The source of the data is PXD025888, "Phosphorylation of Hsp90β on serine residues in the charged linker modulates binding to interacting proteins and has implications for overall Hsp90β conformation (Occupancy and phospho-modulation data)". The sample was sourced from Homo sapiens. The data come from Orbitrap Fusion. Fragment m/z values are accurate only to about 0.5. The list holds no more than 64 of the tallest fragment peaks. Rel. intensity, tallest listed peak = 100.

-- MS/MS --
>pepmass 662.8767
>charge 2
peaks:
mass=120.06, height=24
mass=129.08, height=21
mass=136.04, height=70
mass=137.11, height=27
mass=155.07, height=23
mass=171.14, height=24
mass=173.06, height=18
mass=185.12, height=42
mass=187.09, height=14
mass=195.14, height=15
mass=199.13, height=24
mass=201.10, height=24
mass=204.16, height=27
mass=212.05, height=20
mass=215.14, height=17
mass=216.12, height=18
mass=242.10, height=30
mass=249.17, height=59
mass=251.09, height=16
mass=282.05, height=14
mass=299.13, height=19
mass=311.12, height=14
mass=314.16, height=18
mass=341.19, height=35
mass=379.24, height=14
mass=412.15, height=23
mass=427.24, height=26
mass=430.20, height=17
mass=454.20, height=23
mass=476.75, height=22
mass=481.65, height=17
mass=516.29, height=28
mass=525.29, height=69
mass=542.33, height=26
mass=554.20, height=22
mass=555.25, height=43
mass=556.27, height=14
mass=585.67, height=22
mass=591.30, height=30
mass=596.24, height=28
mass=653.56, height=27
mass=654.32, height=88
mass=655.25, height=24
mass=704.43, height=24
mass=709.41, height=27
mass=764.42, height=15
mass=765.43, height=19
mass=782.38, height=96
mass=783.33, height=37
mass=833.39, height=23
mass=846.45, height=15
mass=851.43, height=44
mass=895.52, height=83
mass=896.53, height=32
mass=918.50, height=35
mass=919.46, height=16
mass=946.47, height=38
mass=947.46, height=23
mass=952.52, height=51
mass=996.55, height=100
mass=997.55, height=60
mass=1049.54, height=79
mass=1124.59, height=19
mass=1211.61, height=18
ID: LSQTLQVQLER(+10), almost certain, 99%
Modified residues: a heavy SILAC label on R11; Formula: C50[13C]6H99N13[15N]4O19; Theoretical neutral mass: 1323.7386 Da; Intensity explained: 44%; Bonds covered: 10 of 10; Source protein: Rab GTPase-binding effector protein 1 (RABEP1, Q15276); Residues: 824-834; Observed mass: 1323.739 Da; Order taken from the database: none
Peaks accounted for:
y1 +R(+10): 185.12
y2 +E: 314.16
y3 +L: 427.24
y4 +Q: 555.25
y5 +V: 654.32
y6 +Q: 782.38
y7 +L: 895.52
y8 +T: 996.55
y9 +Q: 1124.59
y10 +S: 1211.61
b2 +LS: 201.10
b4 +QT: 430.20
y6-H2O: 764.42
y6-NH3: 765.43
b3-H2O: 311.12
b4-H2O: 412.15
b5-H2O: 525.29
a2: 173.06
y4 isotope: 556.27
y5 isotope: 655.25
y6 isotope: 783.33
y7 isotope: 896.53
y8 isotope: 997.55